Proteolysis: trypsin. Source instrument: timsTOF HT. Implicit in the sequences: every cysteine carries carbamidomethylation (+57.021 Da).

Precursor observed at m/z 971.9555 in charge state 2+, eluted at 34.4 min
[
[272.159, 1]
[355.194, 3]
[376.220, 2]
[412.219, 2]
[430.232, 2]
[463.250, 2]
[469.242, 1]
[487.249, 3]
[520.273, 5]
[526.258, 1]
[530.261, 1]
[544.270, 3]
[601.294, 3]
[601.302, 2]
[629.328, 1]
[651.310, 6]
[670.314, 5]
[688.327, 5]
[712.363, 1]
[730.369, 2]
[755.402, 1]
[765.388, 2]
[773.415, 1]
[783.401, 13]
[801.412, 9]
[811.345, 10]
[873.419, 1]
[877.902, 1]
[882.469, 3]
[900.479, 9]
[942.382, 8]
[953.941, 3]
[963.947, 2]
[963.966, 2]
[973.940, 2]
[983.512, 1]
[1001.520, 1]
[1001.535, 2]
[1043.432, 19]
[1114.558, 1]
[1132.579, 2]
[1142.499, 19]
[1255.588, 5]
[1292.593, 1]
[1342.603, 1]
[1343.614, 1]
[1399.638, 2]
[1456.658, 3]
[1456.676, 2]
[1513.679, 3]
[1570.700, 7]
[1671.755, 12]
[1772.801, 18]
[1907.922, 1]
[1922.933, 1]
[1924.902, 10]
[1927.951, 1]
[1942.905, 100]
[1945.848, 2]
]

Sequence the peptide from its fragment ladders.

The precursor appears at m/z 971.9555 with charge 2+; its neutral mass is 1941.896 Da.

The y series is read from the C-terminus and starts from water plus a proton (19.018):
y? 376.220: +357.202 = residues left unassigned
y? 463.250: +87.030 = S
y? 520.273: +57.023 = G
y? 651.310: +131.037 = M
y? 811.345: +160.035 = C(+57.02)
y? 942.382: +131.037 = M
y? 1043.432: +101.050 = T
y? 1142.499: +99.067 = V
y? 1255.588: +113.089 = L/I
y? 1342.603: +87.015 = S
y? 1399.638: +57.035 = G
y? 1456.658: +57.020 = G
y? 1513.679: +57.021 = G
y? 1570.700: +57.021 = G
y? 1671.755: +101.055 = T
y? 1772.801: +101.046 = T
Gap from the last y ion to MH+: 170.10 = a gap that fits A + V, or G + L/I (order open)

b ions: N-terminus first, starting mass one proton (1.007):
b? 272.159: +271.152 = residues left unassigned
b? 430.232: +158.073 = a gap that fits A + S, or G + T (order open)
b? 487.249: +57.017 = G
b? 544.270: +57.021 = G
b? 601.294: +57.024 = G
b? 688.327: +87.033 = S
b? 801.412: +113.085 = L/I
b? 900.479: +99.067 = V
b? 1001.520: +101.041 = T
b? 1132.579: +131.059 = M
b? 1292.593: +160.014 = C(+57.02)

That gives <gap 170.10>TTGGGGSLVTMCMGS<gap 357.202>; these steps do not settle the rest. Leu and Ile weigh the same, so both are written L.

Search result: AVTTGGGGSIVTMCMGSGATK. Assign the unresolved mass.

AV weighs 170.106, for the gap of 170.10.
GATK weighs 357.201, for the gap of 357.202.
Calculated mass 1941.896 Da; observed 1941.896 Da.

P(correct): 99%
What each peak is: 1942.91: parent+; 1043.43: y(10)+; 1142.50: y(11)+; 1772.80: y(19)+; 783.40: b(10)-H2O+; 1671.76: y(18)+; 811.35: y(8)+; 801.41: b(10)+; 900.48: b(11)+; 942.38: y(9)+; 1570.70: y(17)+; 651.31: y(7)+; 1255.59: y(12)+; 520.27: y(6)+; 688.33: b(9)+; 670.31: b(9)-H2O+; 1513.68: y(16)+; 355.19: b(4)-H2O+; 487.25: b(6)+; 882.47: b(11)-H2O+; 1456.66: y(15)+; 544.27: b(7)+; 601.29: b(8)+; 376.22: y(4)+; 412.22: b(5)-H2O+; 430.23: b(5)+; 1399.64: y(14)+; 463.25: y(5)+; 1132.58: b(13)+; 526.26: b(7)-H2O+; 1292.59: b(14)+; 983.51: b(12)-H2O+; 1001.52: b(12)+; 877.90: y(19)-H2O++; 469.24: b(6)-H2O+; 1343.61: y(13)+ isotope; 1114.56: b(13)-H2O+; 272.16: b(3)+; 773.42: a(10)+; 1342.60: y(13)+